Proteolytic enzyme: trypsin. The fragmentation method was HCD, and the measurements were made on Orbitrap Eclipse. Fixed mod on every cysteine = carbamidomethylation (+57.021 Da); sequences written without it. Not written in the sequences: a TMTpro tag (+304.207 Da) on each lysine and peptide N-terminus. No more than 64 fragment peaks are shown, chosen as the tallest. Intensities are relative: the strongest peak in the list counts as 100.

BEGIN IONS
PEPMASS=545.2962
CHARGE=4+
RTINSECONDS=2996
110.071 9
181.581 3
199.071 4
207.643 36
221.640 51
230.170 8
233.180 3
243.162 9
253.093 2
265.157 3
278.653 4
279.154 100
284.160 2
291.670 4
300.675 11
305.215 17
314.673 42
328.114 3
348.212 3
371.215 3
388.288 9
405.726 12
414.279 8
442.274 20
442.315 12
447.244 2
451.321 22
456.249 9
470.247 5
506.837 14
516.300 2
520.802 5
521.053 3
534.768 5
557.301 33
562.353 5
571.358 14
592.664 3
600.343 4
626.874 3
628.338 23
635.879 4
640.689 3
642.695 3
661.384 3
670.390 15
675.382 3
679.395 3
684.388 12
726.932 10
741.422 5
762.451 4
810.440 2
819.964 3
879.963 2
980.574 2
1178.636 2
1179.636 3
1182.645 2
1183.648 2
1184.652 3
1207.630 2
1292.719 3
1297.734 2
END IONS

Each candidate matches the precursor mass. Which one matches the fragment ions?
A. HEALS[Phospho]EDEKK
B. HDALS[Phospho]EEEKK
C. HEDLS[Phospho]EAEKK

B, i.e. HDALS[Phospho]EEEKK. Counting the matched b and y ions gives 5 for A, 13 for B and 5 for C.

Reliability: confident, 99%
Labelled peaks: 451.321 [y1], 442.315 [y2(2+)], 506.837 [y3(2+)], 571.358 [y4(2+)], 635.879 [y5(2+)], 442.274 [b1], 221.640 [b1(2+)], 557.301 [b2], 279.154 [b2(2+)], 628.338 [b3], 314.673 [b3(2+)], 741.422 [b4], 371.215 [b4(2+)], 562.353 [y4-H2O(2+)], 626.874 [y5-H2O(2+)], 670.390 [y6-H3PO4(2+)], 726.932 [y7-H3PO4(2+)], 762.451 [y8-H3PO4(2+)], 819.964 [y9-H3PO4(2+)], 810.440 [b5-H3PO4], 405.726 [b5-H3PO4(2+)], 470.247 [b6-H3PO4(2+)], 534.768 [b7-H3PO4(2+)], 414.279 [a1], 600.343 [a3], 520.802 [p-H3PO4(4+)], 110.071 [imm. H], 305.215 [tag ion], 521.053 [p-H3PO4(4+) iso1]